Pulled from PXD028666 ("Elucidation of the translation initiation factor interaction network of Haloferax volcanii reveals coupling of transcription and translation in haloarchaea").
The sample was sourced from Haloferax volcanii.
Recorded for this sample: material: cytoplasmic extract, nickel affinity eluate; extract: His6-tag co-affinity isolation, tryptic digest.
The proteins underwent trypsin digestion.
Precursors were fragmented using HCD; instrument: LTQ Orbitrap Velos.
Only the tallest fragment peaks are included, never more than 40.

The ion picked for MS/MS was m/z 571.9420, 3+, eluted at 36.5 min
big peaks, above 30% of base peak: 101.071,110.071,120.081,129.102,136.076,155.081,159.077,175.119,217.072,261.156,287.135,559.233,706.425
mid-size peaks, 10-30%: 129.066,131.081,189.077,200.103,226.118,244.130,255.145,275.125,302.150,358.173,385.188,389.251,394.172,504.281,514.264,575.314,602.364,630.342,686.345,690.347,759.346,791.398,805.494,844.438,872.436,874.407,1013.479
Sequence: TGQAPGFTYTDAN[Deamidated]KNK (near certain)
Modifications: deamidation on N13; Molecular formula: C74H112N20O27; Calculated mass: 1712.8006 Da; Mass error: +2.1 ppm; Share of listed intensity explained: 43%; Bond coverage: 9 of 15; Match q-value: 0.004; Protein: Cytochrome c (CYCS, P00004); Protein positions: 41-56; Organism: Equus caballus; Residues the ladder does not order: T1-G2, P5-Y9, N15-K16
Assignments: 261.156: y2; 131.081: y2++; 389.251: y3; 504.281: y4; 575.314: y5; 690.347: y6; 791.398: y7; 159.077: b2; 287.135: b3; 358.173: b4; 129.102: y1-H2O; 244.130: y2-NH3; 226.118: int. APG; 302.150: int. PGF; 101.071: Q immonium; 120.081: F immonium; 136.076: Y immonium